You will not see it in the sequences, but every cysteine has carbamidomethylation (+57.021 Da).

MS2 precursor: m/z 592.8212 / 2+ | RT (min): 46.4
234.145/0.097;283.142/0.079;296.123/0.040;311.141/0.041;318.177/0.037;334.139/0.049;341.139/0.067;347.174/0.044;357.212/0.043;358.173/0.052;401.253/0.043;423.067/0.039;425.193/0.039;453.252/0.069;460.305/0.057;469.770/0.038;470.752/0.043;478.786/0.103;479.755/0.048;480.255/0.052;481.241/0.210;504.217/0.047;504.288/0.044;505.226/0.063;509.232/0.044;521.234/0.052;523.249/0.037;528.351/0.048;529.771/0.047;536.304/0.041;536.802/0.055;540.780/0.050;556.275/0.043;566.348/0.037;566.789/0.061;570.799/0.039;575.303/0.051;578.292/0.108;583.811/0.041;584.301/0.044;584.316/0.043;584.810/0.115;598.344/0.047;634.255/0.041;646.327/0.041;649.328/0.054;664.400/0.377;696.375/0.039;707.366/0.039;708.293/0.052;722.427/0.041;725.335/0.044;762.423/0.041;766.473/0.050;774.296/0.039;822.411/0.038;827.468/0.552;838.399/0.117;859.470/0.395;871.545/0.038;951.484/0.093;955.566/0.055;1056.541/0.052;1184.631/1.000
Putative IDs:
1. NDKYFGIISK - 0.99
PTMs: none
Molecular formula: C55H85N13O16
Calculated monoisotopic mass: 1183.6237 Da
Share of listed intensity explained: 53%
Cleavages seen: 6 of 9
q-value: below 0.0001
Protein match: Chloride channel protein, CIC family (SAMN05444388_11427, A0A1M5UKB4)
Organism: Flavobacterium johnsoniae
Neutral mass: 1183.628 Da
Assigned peaks: 234.145 is y2; 358.173 is b3; 460.305 is y4; 469.770 is y8-NH3^2+; 481.241 is int. YFGI; 504.217 is b4-NH3; 521.234 is b4; 583.811 is precursor-H2O^2+; 584.301 is precursor-NH3^2+; 584.316 is precursor-H2O^2+ isotope; 664.400 is y6; 708.293 is b6-NH3; 725.335 is b6; 827.468 is y7; 838.399 is b7; 951.484 is b8; 955.566 is y8; 1184.631 is precursor

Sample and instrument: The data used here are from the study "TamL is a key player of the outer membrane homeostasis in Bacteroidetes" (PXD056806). organism=Flavobacterium johnsoniae. The sample: medium: CYE medium. Enzyme: trypsin. The mass spectrometer used for acquisition was timsTOF Pro.